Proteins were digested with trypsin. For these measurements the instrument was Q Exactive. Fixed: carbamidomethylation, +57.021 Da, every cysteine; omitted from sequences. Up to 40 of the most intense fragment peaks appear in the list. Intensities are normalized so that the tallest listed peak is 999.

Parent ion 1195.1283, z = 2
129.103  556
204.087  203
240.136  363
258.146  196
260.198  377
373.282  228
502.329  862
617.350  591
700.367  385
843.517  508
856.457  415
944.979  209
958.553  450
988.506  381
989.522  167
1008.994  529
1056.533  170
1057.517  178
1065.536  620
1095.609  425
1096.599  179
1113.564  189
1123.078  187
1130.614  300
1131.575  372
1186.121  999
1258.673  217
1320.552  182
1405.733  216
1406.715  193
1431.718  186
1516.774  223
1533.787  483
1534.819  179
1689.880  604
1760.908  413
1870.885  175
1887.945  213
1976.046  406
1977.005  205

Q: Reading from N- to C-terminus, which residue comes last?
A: K (lysine).

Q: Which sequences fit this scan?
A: EKGVSQAGVQFYHDLIDELIK
Confidence: confident, 99%

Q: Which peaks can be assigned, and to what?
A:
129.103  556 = y1-H2O
204.087  203 = unassigned
240.136  363 = b2-H2O
258.146  196 = b2
260.198  377 = y2
373.282  228 = y3
502.329  862 = y4
617.350  591 = y5
700.367  385 = b7
843.517  508 = y7
856.457  415 = b9
944.979  209 = y16^2
958.553  450 = y8
988.506  381 = y17^2
989.522  167 = unassigned
1008.994  529 = b18^2
1056.533  170 = b19-H2O^2
1057.517  178 = unassigned
1065.536  620 = b19^2
1095.609  425 = y9
1096.599  179 = unassigned
1113.564  189 = b11-H2O
1123.078  187 = unassigned
1130.614  300 = y20^2
1131.575  372 = b11
1186.121  999 = parent-H2O^2
1258.673  217 = y10
1320.552  182 = unassigned
1405.733  216 = y11
1406.715  193 = unassigned
1431.718  186 = b13
1516.774  223 = y12-NH3
1533.787  483 = y12
1534.819  179 = unassigned
1689.880  604 = y14
1760.908  413 = y15
1870.885  175 = b17-NH3
1887.945  213 = b17
1976.046  406 = y17
1977.005  205 = unassigned

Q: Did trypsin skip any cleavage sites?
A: Cleavage was missed after K2, for a total of 1.